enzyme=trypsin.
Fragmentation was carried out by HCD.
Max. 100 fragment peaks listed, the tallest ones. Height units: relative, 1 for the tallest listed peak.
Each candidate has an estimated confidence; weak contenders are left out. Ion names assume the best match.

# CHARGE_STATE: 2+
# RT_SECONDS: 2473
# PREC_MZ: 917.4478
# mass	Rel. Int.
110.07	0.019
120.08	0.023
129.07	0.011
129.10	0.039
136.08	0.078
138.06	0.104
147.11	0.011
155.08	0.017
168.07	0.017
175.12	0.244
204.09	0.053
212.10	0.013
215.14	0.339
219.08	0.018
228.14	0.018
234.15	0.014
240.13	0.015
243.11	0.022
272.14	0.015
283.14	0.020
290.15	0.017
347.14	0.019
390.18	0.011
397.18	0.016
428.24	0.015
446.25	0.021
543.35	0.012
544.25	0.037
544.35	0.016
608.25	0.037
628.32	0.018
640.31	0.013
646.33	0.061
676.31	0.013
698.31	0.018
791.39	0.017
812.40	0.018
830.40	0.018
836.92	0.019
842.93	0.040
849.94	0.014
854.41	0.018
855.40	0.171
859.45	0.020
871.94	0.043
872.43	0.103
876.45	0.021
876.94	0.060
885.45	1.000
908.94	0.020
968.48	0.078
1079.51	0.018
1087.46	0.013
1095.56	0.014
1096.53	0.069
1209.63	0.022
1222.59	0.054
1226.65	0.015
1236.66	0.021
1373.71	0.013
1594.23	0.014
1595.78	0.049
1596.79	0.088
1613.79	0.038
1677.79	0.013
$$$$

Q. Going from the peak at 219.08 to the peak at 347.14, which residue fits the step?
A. The step is 128.06; glutamine (Q) has residue mass 128.06 and matches it.

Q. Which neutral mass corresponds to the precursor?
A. 1832.881 Da, the result of (m/z minus 1.00728) times 2.

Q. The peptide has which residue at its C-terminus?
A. Residue: arginine (R).

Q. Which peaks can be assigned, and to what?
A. 175.12 y1 +R, 290.15 y2 +D, 446.25 y3 +R, 646.33 y5 +AE, 872.43 y7 +PE, 1226.65 y10 +LQL, 1373.71 y11 +F, 219.08 b2 +AM(ox), 347.14 b3 +Q, 608.25 b5 +NF, 830.40 b14++, 272.14 y2-H2O, 428.24 y3-H2O, 628.32 y5-H2O, 854.41 y7-H2O, 855.40 y7-NH3, 968.48 y8-NH3, 1095.56 y9-H2O, 1096.53 y9-NH3, 1209.63 y10-NH3, 155.08 b2-CH4SO, 283.14 b3-CH4SO, 397.18 b4-CH4SO, 544.25 b5-CH4SO, 1595.78 b14-CH4SO, 885.45 prec-CH4SO++, 908.94 prec-NH3++, 390.18 internal QNF, 698.31 internal PEAERD, 120.08 imm F, 1596.79 b14-CH4SO 13C

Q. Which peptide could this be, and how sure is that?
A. AM(ox)QNFLQLPEAERDR [firm, 99%]

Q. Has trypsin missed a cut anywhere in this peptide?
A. The peptide has 1, after R13.

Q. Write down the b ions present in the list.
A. b2, b3, b5 and b14.